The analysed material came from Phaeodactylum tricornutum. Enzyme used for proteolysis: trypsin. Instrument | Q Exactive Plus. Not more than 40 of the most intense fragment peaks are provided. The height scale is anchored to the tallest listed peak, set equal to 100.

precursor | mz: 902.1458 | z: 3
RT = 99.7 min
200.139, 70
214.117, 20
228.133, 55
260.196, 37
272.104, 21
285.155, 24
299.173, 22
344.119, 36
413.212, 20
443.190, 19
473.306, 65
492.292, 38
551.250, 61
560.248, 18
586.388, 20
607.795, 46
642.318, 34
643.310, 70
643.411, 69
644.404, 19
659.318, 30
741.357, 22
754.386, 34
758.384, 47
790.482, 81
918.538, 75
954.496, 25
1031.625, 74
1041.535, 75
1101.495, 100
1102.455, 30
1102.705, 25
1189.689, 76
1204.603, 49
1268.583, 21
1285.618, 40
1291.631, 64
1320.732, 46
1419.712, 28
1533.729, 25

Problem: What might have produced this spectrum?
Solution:
* NIANM[+15.9949]VVNNDLAVMSAIQFGINVLK [firm, 99%]

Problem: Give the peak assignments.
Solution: 1101.495 -> b10; 790.482 -> y7; 1189.689 -> y11; 918.538 -> y8; 1031.625 -> y9; 200.139 -> a2; 643.411 -> y6; 473.306 -> y4; 228.133 -> b2; 758.384 -> b7; 1320.732 -> y12; 1285.618 -> b12; 260.196 -> y2; 344.119 -> internal NND; 659.318 -> b6; 285.155 -> internal GIN; 299.173 -> b3; 741.357 -> b7-NH3; 1268.583 -> b12-NH3; 214.117 -> internal VN; 413.212 -> b4; 586.388 -> y5; 443.190 -> internal VNND; 560.248 -> b5

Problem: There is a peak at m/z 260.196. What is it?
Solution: The peak at m/z 260.196 is y2: the last 2 residues (LK), charge 1+.